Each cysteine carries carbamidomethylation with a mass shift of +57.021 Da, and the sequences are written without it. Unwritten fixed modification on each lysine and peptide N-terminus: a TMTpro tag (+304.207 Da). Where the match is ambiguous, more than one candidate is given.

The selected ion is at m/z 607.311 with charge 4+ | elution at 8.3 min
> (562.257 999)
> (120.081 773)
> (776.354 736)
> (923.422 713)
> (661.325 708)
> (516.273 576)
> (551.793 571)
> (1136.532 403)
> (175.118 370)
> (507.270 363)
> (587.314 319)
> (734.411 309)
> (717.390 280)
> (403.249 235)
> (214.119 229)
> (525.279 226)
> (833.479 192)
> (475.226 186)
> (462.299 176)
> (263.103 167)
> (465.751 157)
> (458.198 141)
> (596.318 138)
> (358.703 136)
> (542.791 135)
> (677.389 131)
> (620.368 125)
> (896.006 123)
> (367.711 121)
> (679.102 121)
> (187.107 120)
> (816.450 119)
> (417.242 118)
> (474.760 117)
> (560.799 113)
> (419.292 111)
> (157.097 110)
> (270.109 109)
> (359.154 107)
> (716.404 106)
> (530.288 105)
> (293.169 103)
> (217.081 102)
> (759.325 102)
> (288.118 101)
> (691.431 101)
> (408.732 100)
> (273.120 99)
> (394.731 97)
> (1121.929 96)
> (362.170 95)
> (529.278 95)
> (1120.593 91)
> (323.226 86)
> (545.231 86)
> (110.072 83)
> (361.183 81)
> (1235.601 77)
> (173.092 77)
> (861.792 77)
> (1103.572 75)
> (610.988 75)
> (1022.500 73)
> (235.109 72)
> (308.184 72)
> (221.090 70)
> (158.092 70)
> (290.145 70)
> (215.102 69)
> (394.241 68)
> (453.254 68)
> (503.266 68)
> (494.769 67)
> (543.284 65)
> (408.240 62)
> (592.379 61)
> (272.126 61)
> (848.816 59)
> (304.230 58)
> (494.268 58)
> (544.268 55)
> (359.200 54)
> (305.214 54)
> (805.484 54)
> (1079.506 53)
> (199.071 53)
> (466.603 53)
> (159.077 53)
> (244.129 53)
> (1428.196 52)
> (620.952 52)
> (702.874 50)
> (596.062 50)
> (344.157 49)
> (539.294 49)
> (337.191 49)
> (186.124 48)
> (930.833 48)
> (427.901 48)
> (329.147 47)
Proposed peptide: R(cit)GTGGVDTAAVGGVFDVSNADR (highly likely)
Molecular formula: C95[13C]7H165N29[15N]2O37
Theoretical neutral mass: 2425.2158 Da
Backbone bonds with an ion: 20 of 21
Protein's organism: Homo sapiens
Neutral mass: 2425.215 Da
Residues whose order the peaks leave open: G2-T3
Peak identities: immonium F 120.08, internal-GV 157.10, y1-NH3 158.09, internal-GT 159.08, internal-TA 173.09, y1 175.12, internal-VS 187.11, internal-DT-H2O 199.07, internal-GGV 214.12, internal-VD 215.10, internal-DT 217.08, internal-FD-CO 235.11, internal-TAA 244.13, internal-FD 263.10, internal-DTA-H2O 270.11, internal-GVD 272.13, y2-NH3 273.12, internal-DTA 288.12, y2 290.15, whole tag 305.21, internal-GGVD 329.15, y3-NH3 344.16, b5-H2O 2+ 358.70, internal-DTAA 359.15, y3 361.18, internal-VFD 362.17, b5 2+ 367.71, b6-H2O 2+ 408.24, b6-NH3 2+ 408.73, b6 2+ 417.24, y4-NH3 458.20, b1 462.30, b7-H2O 2+ 465.75, b7 2+ 474.76, y4 475.23, b8-H2O 2+ 516.27, b8 2+ 525.28, y5-NH3 545.23, b9-H2O 2+ 551.79, b9 2+ 560.80, y5 562.26, b10-H2O 2+ 587.31, a3 592.38, b10 2+ 596.32, b3 620.37, y6 661.33, b4 677.39, b13 2+ 702.87, b5-H2O 716.40, b5-NH3 717.39, b5 734.41, y7-NH3 759.33, y7 776.35, a6 805.48, b6-NH3 816.45, b6 833.48, y8 923.42, y10 1079.51, b9-NH3 1103.57, b9 1120.59, y11 1136.53, y12 1235.60

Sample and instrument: Species of origin: Homo sapiens. Recorded for this sample: run type: fraction series; material: spinal cord tissue; extract: high-pH reversed-phase peptide fraction; fraction: 62. The proteins were cleaved with trypsin. Spectra were recorded on Orbitrap Astral using HCD fragmentation.